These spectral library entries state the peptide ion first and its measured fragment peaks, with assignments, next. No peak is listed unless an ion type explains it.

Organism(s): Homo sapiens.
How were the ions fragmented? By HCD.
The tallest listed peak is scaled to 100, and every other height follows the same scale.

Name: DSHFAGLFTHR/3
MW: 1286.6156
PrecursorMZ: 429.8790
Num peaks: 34
110.072 31 immonium H
120.081 100 immonium F
156.593 7 y2^2
158.093 3 y1-NH3
175.119 35 y1
191.118 4 int. FA-CO
207.117 8 y3^2
219.113 3 int. FA
225.098 4 int. SH
239.114 6 int. TH
257.140 5 int. HF-CO
276.134 3 int. FAG
280.651 13 y4^2
285.135 7 int. HF
295.152 4 y2-NH3
312.178 26 y2
322.115 8 b3-H2O
340.126 22 b3
395.215 4 y3-H2O
396.200 4 y3-NH3
413.195 5 int. HFAG
413.226 67 y3
459.198 3 a4
487.194 9 b4
542.284 7 y4-H2O
558.231 8 b5
560.295 44 y4
587.259 4 a6
597.242 6 b6-H2O
615.253 41 b6
700.340 9 a7
728.336 12 b7
730.401 7 y6
801.435 4 y7
Estimated confidence: 99%

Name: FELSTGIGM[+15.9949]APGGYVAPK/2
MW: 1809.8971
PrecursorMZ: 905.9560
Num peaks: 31
102.056 4 immonium E
120.080 25 immonium F
147.111 8 y1
226.153 5 y2-H2O
244.165 58 y2
246.108 8 int. STG
249.123 36 a2
277.118 100 b2
315.202 25 y3
375.168 9 int. GIGM[+15.9949]
390.201 24 b3
414.273 8 y4
459.229 8 b4-H2O
474.236 4 int. PGGYV
477.237 8 b4
560.281 8 b5-H2O
577.342 6 y5
617.304 9 b6-H2O
635.309 14 b6
667.850 10 y14^2
767.916 6 y16^2
788.430 73 y8
859.464 33 y9
896.943 4 prec-H2O^2
999.526 27 y11-CH4SO
1006.491 17 y10
1063.521 85 y11
1176.599 15 y12
1233.631 43 y13
1334.680 25 y14
1421.707 31 y15
Estimated confidence: 99%